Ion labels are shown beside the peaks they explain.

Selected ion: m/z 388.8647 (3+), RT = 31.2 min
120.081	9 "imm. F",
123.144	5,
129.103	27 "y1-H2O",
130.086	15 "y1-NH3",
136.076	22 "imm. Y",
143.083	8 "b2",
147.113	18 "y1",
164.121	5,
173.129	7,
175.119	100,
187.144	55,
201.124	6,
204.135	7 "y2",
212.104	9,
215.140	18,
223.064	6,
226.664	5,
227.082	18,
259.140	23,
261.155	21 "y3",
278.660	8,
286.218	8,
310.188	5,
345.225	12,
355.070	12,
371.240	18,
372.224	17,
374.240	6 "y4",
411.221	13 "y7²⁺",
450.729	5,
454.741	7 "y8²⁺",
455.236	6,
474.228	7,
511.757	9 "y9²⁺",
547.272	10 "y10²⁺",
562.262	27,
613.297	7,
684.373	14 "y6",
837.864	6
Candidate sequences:
* AANSHFYLGGK: 99%
Chemical formula: C53H77N15O15 | Calculated mass: 1163.5724 Da | Error: -0.1 ppm | Explained intensity: 32% | Protein: DNA, SC009 (AO090009000553, Q2UTX6) | Species: Aspergillus oryzae | Peptide ends: one end was not made by the enzyme | Stretches of unproven order: F6-Y7

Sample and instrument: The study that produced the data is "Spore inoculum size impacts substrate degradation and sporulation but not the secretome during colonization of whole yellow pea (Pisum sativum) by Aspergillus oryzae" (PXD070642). Species listed for the study: Lathyrus oleraceus and Aspergillus oryzae RIB40. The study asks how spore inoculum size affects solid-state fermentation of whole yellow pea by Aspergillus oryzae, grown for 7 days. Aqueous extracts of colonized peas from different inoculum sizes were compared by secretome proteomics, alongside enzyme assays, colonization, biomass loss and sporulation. The sample: material: aqueous extract of colonized pea; time: 7 days; medium: whole yellow pea (solid-state fermentation). Cleaved with trypsin. MS/MS acquired on Orbitrap Exploris 480.